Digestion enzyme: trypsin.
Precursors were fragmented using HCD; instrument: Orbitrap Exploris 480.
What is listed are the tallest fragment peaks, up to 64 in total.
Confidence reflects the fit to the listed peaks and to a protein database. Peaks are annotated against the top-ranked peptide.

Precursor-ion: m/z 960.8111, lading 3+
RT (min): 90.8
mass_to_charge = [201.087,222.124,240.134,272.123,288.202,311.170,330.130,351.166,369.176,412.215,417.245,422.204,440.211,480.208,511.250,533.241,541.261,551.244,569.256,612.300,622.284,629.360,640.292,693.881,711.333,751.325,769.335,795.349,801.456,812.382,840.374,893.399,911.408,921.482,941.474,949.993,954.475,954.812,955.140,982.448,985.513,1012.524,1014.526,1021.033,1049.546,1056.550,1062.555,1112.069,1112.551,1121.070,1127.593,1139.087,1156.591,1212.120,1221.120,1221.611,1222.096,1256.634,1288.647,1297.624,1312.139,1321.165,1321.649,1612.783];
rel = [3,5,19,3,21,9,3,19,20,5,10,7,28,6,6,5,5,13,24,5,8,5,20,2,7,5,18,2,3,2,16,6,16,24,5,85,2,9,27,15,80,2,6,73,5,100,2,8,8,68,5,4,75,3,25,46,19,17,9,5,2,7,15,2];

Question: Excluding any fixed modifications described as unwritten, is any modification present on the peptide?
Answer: Yes, it is modified: cyclisation to pyroglutamate on the N-terminus.

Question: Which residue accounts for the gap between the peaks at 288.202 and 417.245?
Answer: The residue matching the gap of 129.043 is glutamate (E), residue mass 129.043.

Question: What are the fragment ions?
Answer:
  288.202 y2
  417.245 y3
  801.456 y6
  629.360 y10^2
  693.881 y11^2
  921.482 y15^2
  949.993 y16^2
  985.513 y17^2
  1021.033 y18^2
  1056.550 y19^2
  1121.070 y20^2
  1156.591 y21^2
  1221.120 y22^2
  1256.634 y23^2
  240.134 b2
  369.176 b3
  440.211 b4
  569.256 b5
  640.292 b6
  769.335 b7
  840.374 b8
  911.408 b9
  982.448 b10
  1014.526 y8-NH3
  941.474 y16-NH3^2
  1012.524 y18-NH3^2
  1112.069 y20-H2O^2
  1112.551 y20-NH3^2
  1312.139 y24-H2O^2
  222.124 b2-H2O
  351.166 b3-H2O
  422.204 b4-H2O
  551.244 b5-H2O
  622.284 b6-H2O
  751.325 b7-H2O
  893.399 b9-H2O
  541.261 a5
  612.300 a6
  812.382 a8
  954.812 precursor-H2O^3
  955.140 precursor-NH3^3
  201.087 int. EA
  272.123 int. AEA
  330.130 int. EAE
  1221.611 y22^2 M+1

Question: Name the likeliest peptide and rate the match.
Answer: [Gln->pyro-Glu]-QKEAEAEAAAGPTQEELLTEIRDELR
Assignment confidence: 99%
Could also be: none found